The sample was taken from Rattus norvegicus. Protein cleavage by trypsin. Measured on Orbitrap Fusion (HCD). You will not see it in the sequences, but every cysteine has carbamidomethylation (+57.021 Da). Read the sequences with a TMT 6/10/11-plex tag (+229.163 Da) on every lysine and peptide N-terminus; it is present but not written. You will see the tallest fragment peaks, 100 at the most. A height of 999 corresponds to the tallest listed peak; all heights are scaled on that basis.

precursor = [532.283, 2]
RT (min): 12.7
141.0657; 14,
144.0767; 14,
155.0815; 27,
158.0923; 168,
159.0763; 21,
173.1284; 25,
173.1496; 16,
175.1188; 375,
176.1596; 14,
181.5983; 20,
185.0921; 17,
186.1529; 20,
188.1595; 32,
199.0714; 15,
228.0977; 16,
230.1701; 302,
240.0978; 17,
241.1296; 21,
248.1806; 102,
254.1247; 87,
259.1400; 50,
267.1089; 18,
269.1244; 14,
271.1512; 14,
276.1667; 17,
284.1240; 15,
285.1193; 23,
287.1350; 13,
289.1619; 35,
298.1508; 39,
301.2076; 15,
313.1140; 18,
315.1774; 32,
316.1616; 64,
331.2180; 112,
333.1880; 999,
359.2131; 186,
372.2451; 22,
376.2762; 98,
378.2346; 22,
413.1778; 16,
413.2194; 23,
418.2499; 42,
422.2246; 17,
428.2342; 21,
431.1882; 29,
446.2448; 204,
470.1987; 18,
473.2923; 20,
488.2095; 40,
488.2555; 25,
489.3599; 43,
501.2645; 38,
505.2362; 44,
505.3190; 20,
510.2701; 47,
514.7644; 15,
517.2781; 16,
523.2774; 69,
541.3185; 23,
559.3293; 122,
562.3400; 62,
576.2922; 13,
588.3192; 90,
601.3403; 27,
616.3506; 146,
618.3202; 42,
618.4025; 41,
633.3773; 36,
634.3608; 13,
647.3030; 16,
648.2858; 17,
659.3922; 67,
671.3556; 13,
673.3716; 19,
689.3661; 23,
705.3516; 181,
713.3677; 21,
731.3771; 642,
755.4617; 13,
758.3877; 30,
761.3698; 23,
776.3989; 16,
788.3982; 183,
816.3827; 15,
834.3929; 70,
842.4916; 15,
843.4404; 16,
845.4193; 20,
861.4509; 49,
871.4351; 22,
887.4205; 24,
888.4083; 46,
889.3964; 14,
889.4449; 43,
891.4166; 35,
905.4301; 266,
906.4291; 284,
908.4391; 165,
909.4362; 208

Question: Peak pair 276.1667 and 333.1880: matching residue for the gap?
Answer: The residue mass of glycine (G) is 57.0215, which matches the gap of 57.0213.

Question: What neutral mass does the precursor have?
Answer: (m/z − 1.00728) × 2 = 1062.551 Da.

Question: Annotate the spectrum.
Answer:
175.1188  y1
276.1667  y2
333.1880  y3
505.2362  y5
618.3202  y6
705.3516  y7
359.2131  b1
446.2448  b2
559.3293  b3
616.3506  b4
731.3771  b5
788.3982  b6
889.4449  b7
158.0923  y1-NH3
259.1400  y2-NH3
315.1774  y3-H2O
316.1616  y3-NH3
431.1882  y4-NH3
488.2095  y5-NH3
428.2342  b2-H2O
541.3185  b3-H2O
713.3677  b5-H2O
871.4351  b7-H2O
331.2180  a1
418.2499  a2
861.4509  a7
523.2774  precursor-H2O++
141.0657  internal GT-H2O
159.0763  internal GT
230.1701  cleaved tag

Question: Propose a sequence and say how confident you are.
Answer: ESLGDGTR
Confidence: 99%